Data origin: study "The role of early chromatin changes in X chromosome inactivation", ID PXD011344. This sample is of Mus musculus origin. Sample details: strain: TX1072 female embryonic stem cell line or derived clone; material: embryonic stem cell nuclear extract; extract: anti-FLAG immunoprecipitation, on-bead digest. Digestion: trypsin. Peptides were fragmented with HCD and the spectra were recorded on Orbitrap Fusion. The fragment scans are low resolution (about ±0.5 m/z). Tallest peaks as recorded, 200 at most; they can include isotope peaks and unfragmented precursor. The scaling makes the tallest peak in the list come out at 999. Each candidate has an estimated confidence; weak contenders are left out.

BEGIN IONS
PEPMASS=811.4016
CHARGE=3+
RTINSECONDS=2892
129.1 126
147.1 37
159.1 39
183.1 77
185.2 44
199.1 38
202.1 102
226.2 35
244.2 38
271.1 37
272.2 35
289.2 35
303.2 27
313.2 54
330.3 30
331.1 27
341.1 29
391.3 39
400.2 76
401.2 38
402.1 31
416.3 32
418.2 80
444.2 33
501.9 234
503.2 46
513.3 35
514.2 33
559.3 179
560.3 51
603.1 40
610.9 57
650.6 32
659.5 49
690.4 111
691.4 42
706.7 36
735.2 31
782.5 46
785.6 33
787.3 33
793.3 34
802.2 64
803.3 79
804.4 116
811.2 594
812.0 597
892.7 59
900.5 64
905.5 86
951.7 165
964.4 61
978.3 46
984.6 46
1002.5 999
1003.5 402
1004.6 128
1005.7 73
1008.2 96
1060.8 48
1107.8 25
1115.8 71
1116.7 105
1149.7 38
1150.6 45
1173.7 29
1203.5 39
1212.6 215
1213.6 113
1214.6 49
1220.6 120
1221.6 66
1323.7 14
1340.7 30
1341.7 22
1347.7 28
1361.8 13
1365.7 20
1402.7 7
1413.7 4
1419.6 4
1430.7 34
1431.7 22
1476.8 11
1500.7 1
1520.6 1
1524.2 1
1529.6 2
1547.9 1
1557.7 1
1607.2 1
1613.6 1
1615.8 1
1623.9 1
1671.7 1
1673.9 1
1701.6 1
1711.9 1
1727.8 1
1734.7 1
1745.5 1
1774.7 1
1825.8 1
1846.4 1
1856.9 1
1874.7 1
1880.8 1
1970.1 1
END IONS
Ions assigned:
185.2 b2-NH3
202.1 b2
244.2 y2-H2O
271.1 b3-H2O
289.2 b3
400.2 b4-H2O
418.2 b4
444.2 y4-H2O
501.9 y9++
513.3 b5-H2O
559.3 y5
560.3 y5 M+1
610.9 b11++
659.5 b12++
690.4 y6
691.4 y6 M+1
735.2 y13++
787.3 y7-NH3
804.4 y7
905.5 y8
951.7 y17++
964.4 b9
984.6 y9-H2O
1002.5 y9
1003.5 y9 M+1
1008.2 y18++
1203.5 b11-NH3
1212.6 y11
1213.6 y11 M+1
1220.6 b11
1221.6 b11 M+1
1340.7 y12
1341.7 y12 M+1
1430.7 b13
1431.7 b13 M+1
Ranked matches:
#1 SNSEISSQMKQPLPTNMPSISR	very high, 99%
PTMs: none
Chemical formula: C100H170N30O36S2
Mass error: -0.2 ppm
Cleavages seen: 13 of 21
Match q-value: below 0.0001
Organism: Mus musculus
Neutral mass: 2431.183 Da